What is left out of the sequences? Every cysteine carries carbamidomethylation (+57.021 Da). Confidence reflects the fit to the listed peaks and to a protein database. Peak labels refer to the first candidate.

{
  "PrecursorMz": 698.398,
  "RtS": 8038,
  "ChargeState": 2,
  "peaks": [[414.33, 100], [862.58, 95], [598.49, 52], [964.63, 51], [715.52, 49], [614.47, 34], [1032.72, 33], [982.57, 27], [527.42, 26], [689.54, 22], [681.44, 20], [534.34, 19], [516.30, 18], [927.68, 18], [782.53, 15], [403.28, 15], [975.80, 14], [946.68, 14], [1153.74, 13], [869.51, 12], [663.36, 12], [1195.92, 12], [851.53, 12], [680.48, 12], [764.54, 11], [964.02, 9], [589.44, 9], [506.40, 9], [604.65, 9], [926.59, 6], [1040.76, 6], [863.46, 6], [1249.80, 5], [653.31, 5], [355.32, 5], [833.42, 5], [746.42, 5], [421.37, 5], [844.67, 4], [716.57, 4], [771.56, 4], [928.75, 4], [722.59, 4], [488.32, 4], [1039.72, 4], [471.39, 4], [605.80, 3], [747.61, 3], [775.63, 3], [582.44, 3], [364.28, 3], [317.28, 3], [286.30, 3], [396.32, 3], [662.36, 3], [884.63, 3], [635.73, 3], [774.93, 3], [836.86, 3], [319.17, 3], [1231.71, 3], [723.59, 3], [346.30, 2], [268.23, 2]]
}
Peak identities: y(3) 317.28; y(4) 414.33; y(5) 527.42; y(6) 614.47; y(7) 715.52; y(8) 862.58; y(9) 975.80; y(10) 1032.72; y(11) 1195.92; y(11)++ 598.49; b(3) 364.28; b(4) 421.37; b(5) 534.34; b(6) 681.44; b(7) 782.53; b(8) 869.51; b(9) 982.57; b(12) 1249.80; y(4)-H2O 396.32; y(8)-H2O 844.67; y(11)-H2O++ 589.44; b(3)-H2O 346.30; b(4)-H2O 403.28; b(5)-H2O 516.30; b(6)-H2O 663.36; b(7)-H2O 764.54; b(8)-H2O 851.53; b(9)-H2O 964.63; b(12)-H2O 1231.71; a(5) 506.40; precursor-H2O++ 689.54; y(7) M+1 716.57; y(8) M+1 863.46
Candidate sequences:
1. SLYGLFTSIPGLK [almost certain]
Monoisotopic mass: 1394.7810 Da | Intensity explained: 81% | Cleavage: one end was not made by the enzyme | Stretches of unproven order: S1-L2, G11-L12

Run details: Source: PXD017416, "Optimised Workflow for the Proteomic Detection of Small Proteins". The origin of the sample is Bacillus subtilis subsp. subtilis str. 168. Conditions of this sample: strain: 168 trp+; material: cells; extract: trypsin digest; method: LTQ Orbitrap Elite, CID. Digestion enzyme: trypsin. Fragmented using CID. Expect fragment mass errors of up to 0.5 m/z.